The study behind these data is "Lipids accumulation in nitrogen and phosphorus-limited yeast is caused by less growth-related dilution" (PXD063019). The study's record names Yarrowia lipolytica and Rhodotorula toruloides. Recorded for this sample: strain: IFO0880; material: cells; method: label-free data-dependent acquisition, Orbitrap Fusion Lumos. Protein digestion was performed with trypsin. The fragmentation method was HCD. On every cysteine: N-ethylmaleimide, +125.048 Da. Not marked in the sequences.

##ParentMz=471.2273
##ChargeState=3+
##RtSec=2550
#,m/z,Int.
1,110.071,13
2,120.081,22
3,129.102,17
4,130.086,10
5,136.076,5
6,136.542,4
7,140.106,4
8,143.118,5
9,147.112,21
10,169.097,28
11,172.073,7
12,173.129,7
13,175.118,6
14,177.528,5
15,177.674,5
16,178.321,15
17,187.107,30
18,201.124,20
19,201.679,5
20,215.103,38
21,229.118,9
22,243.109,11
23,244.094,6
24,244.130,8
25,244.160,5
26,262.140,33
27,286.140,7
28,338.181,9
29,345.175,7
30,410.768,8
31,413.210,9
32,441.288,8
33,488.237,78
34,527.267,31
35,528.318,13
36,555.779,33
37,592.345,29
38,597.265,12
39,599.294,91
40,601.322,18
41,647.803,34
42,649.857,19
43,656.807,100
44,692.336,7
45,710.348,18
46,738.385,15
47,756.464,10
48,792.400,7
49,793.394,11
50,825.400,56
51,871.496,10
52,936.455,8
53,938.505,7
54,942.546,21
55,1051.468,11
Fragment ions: 147.112 -> y1 +K; 262.140 -> y2 +D; 488.237 -> y4 +PE; 601.322 -> y5 +L; 738.385 -> y6 +H; 413.210 -> y7 2+ +S; 938.505 -> y8 +L; 527.267 -> y9 2+ +D; 555.779 -> y10 2+ +G; 599.294 -> y11 2+ +S; 656.807 -> y12 2+ +D; 215.103 -> b2 +VD; 129.102 -> y1-H2O; 130.086 -> y1-NH3; 244.130 -> y2-H2O; 647.803 -> y12-H2O 2+; 187.107 -> a2; 173.129 -> LS-CO internal; 201.124 -> LS internal; 229.118 -> DL internal; 286.140 -> GDL internal; 338.181 -> LSH internal; 110.071 -> imm. H
Assignment: VDSGDLSHLPEDK
Est. probability: 0.99
Mods: none
Calculated mass: 1410.6627 Da
Mass error: -1.9 ppm
Explained intensity: 62%
Measured neutral mass: 1410.660 Da